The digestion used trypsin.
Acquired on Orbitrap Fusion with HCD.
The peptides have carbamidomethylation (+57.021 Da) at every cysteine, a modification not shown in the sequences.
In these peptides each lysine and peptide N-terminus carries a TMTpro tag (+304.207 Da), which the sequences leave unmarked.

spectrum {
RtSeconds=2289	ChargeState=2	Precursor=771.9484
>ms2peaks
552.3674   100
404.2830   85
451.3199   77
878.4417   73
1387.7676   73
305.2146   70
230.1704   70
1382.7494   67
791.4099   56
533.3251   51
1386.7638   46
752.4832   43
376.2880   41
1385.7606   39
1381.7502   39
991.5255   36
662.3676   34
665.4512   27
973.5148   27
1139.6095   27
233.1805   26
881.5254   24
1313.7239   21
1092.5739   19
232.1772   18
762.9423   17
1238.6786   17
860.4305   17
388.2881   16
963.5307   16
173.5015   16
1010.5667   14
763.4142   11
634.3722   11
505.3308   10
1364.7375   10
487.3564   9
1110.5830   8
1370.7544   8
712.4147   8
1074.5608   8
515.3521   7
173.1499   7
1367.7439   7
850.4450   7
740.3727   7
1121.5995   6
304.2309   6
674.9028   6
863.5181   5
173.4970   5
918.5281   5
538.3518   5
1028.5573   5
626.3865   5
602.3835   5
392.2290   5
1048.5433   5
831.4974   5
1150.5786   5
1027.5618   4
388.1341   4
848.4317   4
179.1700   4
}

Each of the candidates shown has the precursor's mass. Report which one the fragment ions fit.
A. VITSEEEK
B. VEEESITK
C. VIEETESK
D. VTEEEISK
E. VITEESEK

Answer: B, VEEESITK.

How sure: firm, 99%
Matched peaks: 552.3674 [y2], 404.2830 [b1], 451.3199 [y1], 878.4417 [b5], 305.2146 [tag ion], 791.4099 [b4], 533.3251 [b2], 752.4832 [y4], 376.2880 [a1], 991.5255 [b6], 662.3676 [b3], 665.4512 [y3], 973.5148 [b6-H2O], 1139.6095 [y7], 881.5254 [y5], 1092.5739 [b7], 762.9423 [precursor-H2O^2], 860.4305 [b5-H2O], 963.5307 [a6], 1010.5667 [y6], 763.4142 [a4], 634.3722 [a3], 505.3308 [a2], 1074.5608 [b7-H2O], 850.4450 [a5], 1121.5995 [y7-H2O], 863.5181 [y5-H2O], 388.1341 [internal-EEE]